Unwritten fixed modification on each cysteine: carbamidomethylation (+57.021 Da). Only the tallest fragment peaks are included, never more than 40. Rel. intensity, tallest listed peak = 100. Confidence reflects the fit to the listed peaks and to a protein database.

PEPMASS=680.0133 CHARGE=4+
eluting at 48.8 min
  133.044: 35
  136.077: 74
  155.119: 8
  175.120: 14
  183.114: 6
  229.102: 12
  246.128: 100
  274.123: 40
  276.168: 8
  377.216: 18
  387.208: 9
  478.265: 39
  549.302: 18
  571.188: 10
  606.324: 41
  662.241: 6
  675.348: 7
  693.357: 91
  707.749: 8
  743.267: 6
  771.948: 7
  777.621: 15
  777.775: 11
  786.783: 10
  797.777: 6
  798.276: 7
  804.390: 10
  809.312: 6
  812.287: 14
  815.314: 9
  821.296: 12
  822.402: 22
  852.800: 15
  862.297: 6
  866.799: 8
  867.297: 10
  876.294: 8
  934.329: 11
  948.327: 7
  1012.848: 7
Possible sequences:
#1 CLICYDYDLCASCYESGATTTR plus a calcium ion in place of two protons (+37.947 Da), site not determined, probability 0.40
#2 other, probability 0.60
Peak assignments: a1 at 133.04; immonium Y at 136.08; y1 at 175.12; a2 at 246.13; b2 at 274.12; y2 at 276.17; y3 at 377.22; b3 at 387.21; y4 at 478.27; y5 at 549.30; y6 at 606.32; y7-H2O at 675.35; y7 at 693.36; y8-H2O at 804.39; y8 at 822.40

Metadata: The proteins were cleaved with trypsin. Precursors were fragmented using HCD; instrument: Orbitrap Exploris 480.